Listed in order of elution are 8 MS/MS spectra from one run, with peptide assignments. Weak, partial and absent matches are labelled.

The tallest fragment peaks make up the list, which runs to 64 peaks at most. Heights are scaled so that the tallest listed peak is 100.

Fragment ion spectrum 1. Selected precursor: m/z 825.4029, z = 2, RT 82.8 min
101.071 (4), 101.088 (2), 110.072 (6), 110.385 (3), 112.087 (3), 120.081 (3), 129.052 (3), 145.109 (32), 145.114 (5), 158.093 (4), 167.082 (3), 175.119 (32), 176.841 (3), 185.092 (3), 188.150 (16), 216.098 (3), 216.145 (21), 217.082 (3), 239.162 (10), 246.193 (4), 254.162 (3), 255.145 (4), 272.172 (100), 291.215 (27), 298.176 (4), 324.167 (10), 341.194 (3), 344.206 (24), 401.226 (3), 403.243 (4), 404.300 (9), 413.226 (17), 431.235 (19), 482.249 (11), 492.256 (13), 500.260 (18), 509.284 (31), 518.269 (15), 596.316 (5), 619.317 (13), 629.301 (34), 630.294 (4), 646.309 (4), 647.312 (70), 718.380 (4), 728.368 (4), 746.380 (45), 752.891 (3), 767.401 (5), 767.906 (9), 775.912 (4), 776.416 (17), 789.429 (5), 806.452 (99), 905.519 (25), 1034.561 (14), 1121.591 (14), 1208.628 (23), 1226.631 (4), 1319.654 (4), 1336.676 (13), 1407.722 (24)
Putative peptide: (itraq4)-AQSSEVPLSPAS(ph)PR (0.65); (itraq4)-AQSSEVPLS(ph)PASPR (0.35)
Neutral mass: 1648.791 Da
Interpreted peaks (best match):
ion	m/z
y1	175.119
y2	272.172
b1	216.145
b2	344.206
b3	431.235
b4	518.269
b5	647.312
b6	746.380
y1-NH3	158.093
y2-H2O	254.162
y2-NH3	255.145
y3-H3PO4	341.194
y5-H3PO4	509.284
y6-H3PO4	596.316
y8-H3PO4	806.452
y9-H3PO4	905.519
y10-H3PO4	1034.561
y11-H3PO4	1121.591
y12-H3PO4	1208.628
y13-H3PO4	1336.676
b3-H2O	413.226
b4-H2O	500.260
b5-H2O	629.301
b6-H2O	728.368
a1	188.150
a3	403.243
a5	619.317
a6	718.380
precursor-H3PO4++	776.416
SP-H2O internal	167.082
SP internal	185.092
QS internal	216.098
SE internal	217.082
PLS internal	298.176
Imm-Q	101.071
Imm-R-NH3	112.087
tag ion	145.109

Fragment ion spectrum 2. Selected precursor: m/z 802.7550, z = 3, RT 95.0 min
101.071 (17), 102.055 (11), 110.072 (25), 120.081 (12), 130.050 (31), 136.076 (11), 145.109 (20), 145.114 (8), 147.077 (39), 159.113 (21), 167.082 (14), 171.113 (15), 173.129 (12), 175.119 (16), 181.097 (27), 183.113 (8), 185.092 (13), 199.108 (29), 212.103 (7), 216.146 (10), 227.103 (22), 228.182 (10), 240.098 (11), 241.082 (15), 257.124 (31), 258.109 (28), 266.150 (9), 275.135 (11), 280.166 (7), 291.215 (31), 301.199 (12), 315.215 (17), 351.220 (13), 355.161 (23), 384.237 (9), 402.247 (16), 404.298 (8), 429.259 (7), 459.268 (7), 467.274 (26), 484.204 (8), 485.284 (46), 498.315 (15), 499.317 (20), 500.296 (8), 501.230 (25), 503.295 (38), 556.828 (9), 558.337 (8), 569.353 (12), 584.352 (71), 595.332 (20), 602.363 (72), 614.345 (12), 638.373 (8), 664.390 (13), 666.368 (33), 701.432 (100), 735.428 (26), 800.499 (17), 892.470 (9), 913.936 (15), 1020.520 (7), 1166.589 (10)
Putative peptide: (itraq4)-AVSTVVVTTAPS(ph)PK(itraq4)QAPEQQ (0.70); (itraq4)-AVSTVVVTT(ph)APSPK(itraq4)QAPEQQ (0.15); (itraq4)-AVSTVVVT(ph)TAPSPK(itraq4)QAPEQQ (0.15)
Neutral mass: 2405.243 Da
Interpreted peaks (best match):
ion	m/z
y1	147.077
y2	275.135
y4	501.230
b1	216.146
b2	315.215
b3	402.247
b4	503.295
b5	602.363
b6	701.432
b7	800.499
y1-NH3	130.050
y2-H2O	257.124
y2-NH3	258.109
y4-NH3	484.204
b3-H2O	384.237
b4-H2O	485.284
b5-H2O	584.352
PE-CO internal	199.108
PE internal	227.103
PEQ internal	355.161
PK(itraq4)Q internal	498.315
PK(itraq4)QA internal	569.353
Imm-Q	101.071
Imm-E	102.055
tag ion	145.109

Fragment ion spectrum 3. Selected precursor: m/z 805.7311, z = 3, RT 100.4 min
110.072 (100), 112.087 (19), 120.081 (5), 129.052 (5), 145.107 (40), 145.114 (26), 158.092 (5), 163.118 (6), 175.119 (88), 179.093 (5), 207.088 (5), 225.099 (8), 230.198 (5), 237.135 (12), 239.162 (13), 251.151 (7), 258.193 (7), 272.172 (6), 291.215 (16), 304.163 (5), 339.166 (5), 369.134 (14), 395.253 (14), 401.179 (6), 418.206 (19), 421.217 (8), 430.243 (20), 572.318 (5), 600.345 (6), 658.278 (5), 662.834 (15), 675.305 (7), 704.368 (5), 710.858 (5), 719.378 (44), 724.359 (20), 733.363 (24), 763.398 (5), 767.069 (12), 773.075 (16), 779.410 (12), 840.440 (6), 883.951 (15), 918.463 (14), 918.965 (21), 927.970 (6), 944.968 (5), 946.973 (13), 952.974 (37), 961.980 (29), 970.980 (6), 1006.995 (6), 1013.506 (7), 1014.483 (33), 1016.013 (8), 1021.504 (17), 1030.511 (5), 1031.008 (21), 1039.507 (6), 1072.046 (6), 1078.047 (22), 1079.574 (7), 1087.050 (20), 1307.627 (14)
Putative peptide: (itraq4)-LHSS(ph)SLELGPRPLEQENER (0.70); (itraq4)-LHSSS(ph)LELGPRPLEQENER (0.20); (itraq4)-LHS(ph)SSLELGPRPLEQENER (0.10)
Neutral mass: 2414.171 Da
Interpreted peaks (best match):
ion	m/z
y1	175.119
y2	304.163
y3	418.206
y5	675.305
y8	1014.483
y11++	662.834
y12++	719.378
y14++	840.440
y15++	883.951
b1	258.193
b2	395.253
y1-NH3	158.092
y3-NH3	401.179
y5-NH3	658.278
y11-NH3	1307.627
y12-NH3++	710.858
y16-H3PO4++	918.463
y17-H3PO4++	961.980
y18-H3PO4++	1030.511
b18-H3PO4++	1072.046
a1	230.198
precursor-H3PO4+++	773.075
HS-H2O internal	207.088
HS internal	225.099
Imm-H	110.072
Imm-R-NH3	112.087
y16-H3PO4++ isotope	918.965

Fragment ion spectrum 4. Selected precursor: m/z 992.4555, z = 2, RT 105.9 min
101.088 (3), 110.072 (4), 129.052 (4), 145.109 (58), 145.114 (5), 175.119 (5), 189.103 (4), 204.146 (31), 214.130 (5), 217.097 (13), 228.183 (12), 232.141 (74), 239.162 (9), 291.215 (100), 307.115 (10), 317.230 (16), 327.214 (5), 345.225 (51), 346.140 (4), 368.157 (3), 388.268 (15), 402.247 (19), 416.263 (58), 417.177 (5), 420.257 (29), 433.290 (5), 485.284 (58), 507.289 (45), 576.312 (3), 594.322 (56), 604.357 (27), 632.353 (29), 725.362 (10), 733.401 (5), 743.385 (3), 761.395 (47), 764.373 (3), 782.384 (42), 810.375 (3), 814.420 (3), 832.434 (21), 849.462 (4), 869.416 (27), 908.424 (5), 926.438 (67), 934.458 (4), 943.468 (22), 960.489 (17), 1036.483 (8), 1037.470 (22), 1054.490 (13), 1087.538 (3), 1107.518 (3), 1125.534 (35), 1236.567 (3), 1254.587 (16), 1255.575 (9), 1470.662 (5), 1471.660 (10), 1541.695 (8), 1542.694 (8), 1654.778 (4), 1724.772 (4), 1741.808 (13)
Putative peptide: (itraq4)-SLAS(ph)FEAQGSGMSSEK(itraq4) (0.99)
Calculated monoisotopic mass: 1982.8900 Da
Neutral mass: 1982.896 Da
Residues whose order the peaks leave open: S4-E6
Interpreted peaks:
ion	m/z
y1	291.215
y2	420.257
y3	507.289
y4	594.322
y5	725.362
y6	782.384
y7	869.416
y8	926.438
y9	1054.490
y10	1125.534
b1	232.141
b2	345.225
b3	416.263
y2-H2O	402.247
y4-H2O	576.312
y6-H2O	764.373
y8-H2O	908.424
y9-H2O	1036.483
y9-NH3	1037.470
y10-H2O	1107.518
y11-H2O	1236.567
y13-H3PO4	1470.662
y14-H3PO4	1541.695
y15-H3PO4	1654.778
b2-H2O	327.214
b4-H3PO4	485.284
b5-H3PO4	632.353
b6-H3PO4	761.395
b7-H3PO4	832.434
b8-H3PO4	960.489
a1	204.146
a2	317.230
a3	388.268
precursor-H3PO4++	943.468
tag ion	145.109
y14-H3PO4 isotope	1542.694

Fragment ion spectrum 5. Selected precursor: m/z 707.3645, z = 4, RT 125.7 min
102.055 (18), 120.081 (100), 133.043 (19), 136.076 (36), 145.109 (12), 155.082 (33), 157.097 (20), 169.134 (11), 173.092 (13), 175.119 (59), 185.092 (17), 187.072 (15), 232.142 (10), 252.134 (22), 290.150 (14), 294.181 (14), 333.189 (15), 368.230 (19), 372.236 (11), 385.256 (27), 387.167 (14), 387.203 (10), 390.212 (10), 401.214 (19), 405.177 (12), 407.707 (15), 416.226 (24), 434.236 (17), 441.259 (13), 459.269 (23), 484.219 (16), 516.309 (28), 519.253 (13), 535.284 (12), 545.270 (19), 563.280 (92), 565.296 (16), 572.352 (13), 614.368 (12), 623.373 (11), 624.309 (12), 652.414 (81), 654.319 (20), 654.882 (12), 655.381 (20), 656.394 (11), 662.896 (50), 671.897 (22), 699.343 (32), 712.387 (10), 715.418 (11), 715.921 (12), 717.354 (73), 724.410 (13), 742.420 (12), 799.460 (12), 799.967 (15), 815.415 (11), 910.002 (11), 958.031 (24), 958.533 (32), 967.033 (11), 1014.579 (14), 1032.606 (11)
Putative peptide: (itraq4)-STTEPGPPGYSVSPPVPGRS(ph)PGLPIR (0.90); (itraq4)-STTEPGPPGYS(ph)VSPPVPGRSPGLPIR (0.05)
Calculated monoisotopic mass: 2825.4235 Da
Neutral mass: 2825.429 Da
Residues whose order the peaks leave open: P5-G6, P7-V16, P17-S20, P21-L23, P24-I25
Interpreted peaks (best match):
ion	m/z
y1	175.119
y3	385.256
y6	652.414
y10++	565.296
b1	232.142
b2	333.189
b3	434.236
b4	563.280
b6	717.354
y3-NH3	368.230
y10-H3PO4++	516.309
y12-H3PO4++	614.368
y13-H3PO4++	662.896
y16-H3PO4++	799.460
y19-H3PO4++	958.031
b3-H2O	416.226
b4-H2O	545.270
b6-H2O	699.343
a4	535.284
PG internal	155.082
SP-CO internal	157.097
SP internal	185.092
PGP internal	252.134
PPV internal	294.181
PGYS internal	405.177
Imm-E	102.055
Imm-Y	136.076
tag ion	145.109
y16-H3PO4++ isotope	799.967
y19-H3PO4++ isotope	958.533

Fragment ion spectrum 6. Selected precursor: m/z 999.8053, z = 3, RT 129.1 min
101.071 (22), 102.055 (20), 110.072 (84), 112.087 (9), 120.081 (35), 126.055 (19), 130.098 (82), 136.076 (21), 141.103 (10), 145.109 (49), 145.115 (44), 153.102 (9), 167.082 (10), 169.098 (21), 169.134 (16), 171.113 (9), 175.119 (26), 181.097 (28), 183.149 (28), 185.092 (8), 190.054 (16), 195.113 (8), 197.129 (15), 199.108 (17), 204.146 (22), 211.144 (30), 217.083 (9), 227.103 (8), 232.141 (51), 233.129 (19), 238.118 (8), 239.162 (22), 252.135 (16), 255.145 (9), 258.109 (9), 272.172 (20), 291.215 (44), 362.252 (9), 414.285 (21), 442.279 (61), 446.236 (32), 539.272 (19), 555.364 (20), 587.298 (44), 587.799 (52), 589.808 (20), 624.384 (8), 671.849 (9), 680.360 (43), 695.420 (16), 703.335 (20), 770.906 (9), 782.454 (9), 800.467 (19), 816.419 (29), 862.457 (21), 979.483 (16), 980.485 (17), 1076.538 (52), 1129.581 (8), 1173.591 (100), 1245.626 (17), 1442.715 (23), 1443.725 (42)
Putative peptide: (itraq4)-SPLLSASHS(ph)GNVT(ph)PTAPPYLQESSPR (0.55); (itraq4)-SPLLS(ph)ASHSGNVT(ph)PTAPPYLQESSPR (0.15); (itraq4)-SPLLS(ph)ASHS(ph)GNVTPTAPPYLQESSPR (0.15); (itraq4)-SPLLSAS(ph)HSGNVT(ph)PTAPPYLQESSPR (0.05)
Neutral mass: 2996.394 Da
Interpreted peaks (best match):
ion	m/z
y1	175.119
y2	272.172
y4	446.236
y6	703.335
y7	816.419
y8	979.483
y9	1076.538
y10	1173.591
y10++	587.298
y13	1442.715
b1	232.141
b3	442.279
b4	555.364
b7	800.467
y2-NH3	255.145
b5-H2O	624.384
b6-H2O	695.420
b7-H2O	782.454
a1	204.146
a3	414.285
AP-CO internal	141.103
SP-H2O internal	167.082
AP internal	169.098
PT-CO internal	171.113
PT-H2O internal	181.097
PL-CO internal	183.149
SP internal	185.092
PP internal	195.113
PT internal	199.108
PL internal	211.144
ES internal	217.083
QE internal	258.109
Imm-Q	101.071
Imm-E	102.055
Imm-H	110.072
Imm-R-NH3	112.087
Imm-Y	136.076
tag ion	145.109
y10++ isotope	587.799
y8 isotope	980.485

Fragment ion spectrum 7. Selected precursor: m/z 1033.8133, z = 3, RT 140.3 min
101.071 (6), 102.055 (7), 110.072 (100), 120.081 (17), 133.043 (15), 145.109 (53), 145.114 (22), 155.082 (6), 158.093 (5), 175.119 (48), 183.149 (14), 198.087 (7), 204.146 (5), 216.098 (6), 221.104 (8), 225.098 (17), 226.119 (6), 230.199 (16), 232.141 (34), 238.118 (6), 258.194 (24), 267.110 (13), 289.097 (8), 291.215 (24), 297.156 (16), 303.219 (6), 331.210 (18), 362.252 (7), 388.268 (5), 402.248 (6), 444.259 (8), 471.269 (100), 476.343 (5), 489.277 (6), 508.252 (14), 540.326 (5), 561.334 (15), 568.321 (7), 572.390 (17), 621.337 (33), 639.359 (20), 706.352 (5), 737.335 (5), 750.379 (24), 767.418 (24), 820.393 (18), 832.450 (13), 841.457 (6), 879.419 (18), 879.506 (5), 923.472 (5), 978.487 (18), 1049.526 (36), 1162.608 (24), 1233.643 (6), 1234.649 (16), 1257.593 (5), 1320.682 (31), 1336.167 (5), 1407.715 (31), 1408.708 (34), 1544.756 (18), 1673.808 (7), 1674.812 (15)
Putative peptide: (itraq4)-ISGS(ph)PAQSSC(cam)QVEHSSALAVEELGFER (0.98)
Calculated monoisotopic mass: 3098.4138 Da
Neutral mass: 3098.418 Da
Residues whose order the peaks leave open: S2-G3, S4-A6, Q7-V12, E13-H14, F25-E26
Interpreted peaks:
ion	m/z
y1	175.119
y3++	226.119
y4	508.252
y5	621.337
y6	750.379
y7	879.419
y8	978.487
y9	1049.526
y10	1162.608
y11	1233.643
y12	1320.682
y13	1407.715
y15	1673.808
b1	258.194
b3	402.248
b6	737.335
y1-NH3	158.093
y23-NH3++	1257.593
b4-H3PO4	471.269
b5-H3PO4	568.321
b6-H3PO4	639.359
b7-H3PO4	767.418
a1	230.199
QS-H2O internal	198.087
QS internal	216.098
HS internal	225.098
EH internal	267.110
C(cam)Q internal	289.097
PAQ internal	297.156
Imm-Q	101.071
Imm-E	102.055
Imm-H	110.072
Imm-F	120.081
Imm-C(cam)	133.043
tag ion	145.109
y13 isotope	1408.708

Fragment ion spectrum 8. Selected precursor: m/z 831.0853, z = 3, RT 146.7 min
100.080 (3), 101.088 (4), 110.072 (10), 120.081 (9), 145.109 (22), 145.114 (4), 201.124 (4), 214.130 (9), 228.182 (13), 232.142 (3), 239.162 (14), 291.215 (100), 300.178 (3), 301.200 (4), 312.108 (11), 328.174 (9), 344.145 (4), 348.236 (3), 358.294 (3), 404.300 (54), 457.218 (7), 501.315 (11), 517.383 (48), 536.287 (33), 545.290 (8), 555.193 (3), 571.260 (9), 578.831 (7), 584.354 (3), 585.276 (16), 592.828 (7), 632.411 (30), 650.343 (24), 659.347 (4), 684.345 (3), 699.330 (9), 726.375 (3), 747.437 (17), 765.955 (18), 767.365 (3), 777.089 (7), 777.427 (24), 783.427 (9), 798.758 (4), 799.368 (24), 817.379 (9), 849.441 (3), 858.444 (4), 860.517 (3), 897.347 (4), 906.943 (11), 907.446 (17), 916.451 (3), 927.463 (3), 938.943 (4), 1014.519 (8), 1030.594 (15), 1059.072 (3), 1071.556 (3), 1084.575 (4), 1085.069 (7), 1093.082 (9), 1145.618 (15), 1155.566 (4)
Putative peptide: (itraq4)-S(ph)NENLDK(itraq4)IDM(ox)SLDDIIK(itraq4) (0.99)
Calculated monoisotopic mass: 2490.2290 Da
Neutral mass: 2490.234 Da
Residues whose order the peaks leave open: N2-E3, N4-D6, I8-D9, M10-S11
Interpreted peaks:
ion	m/z
y1	291.215
y2	404.300
y3	517.383
y4	632.411
y5	747.437
y6	860.517
b1	312.108
b3	555.193
b6	897.347
b7++	585.276
b9++	699.330
y8-CH4SO	1030.594
y9-CH4SO	1145.618
b2-H3PO4	328.174
b3-H3PO4	457.218
b4-H3PO4	571.260
b5-H3PO4	684.345
b6-H3PO4	799.368
b7-H3PO4++	536.287
b8-H3PO4++	592.828
b9-H3PO4++	650.343
b14-H3PO4++	938.943
SL internal	201.124
LDD internal	344.145
LDK(itraq4) internal	501.315
tag ion	145.109

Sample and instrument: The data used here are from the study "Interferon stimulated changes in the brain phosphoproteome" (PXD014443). This one is from Mus musculus. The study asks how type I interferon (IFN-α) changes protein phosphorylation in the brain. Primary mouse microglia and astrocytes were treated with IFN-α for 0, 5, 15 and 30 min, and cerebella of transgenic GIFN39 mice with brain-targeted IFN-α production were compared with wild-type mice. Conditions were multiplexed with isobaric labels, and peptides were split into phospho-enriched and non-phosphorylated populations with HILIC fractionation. Sample details: material: primary astrocytes; extract: singly phosphorylated peptides; fraction: 2. Enzyme used for proteolysis: trypsin. The spectra were recorded on Q Exactive.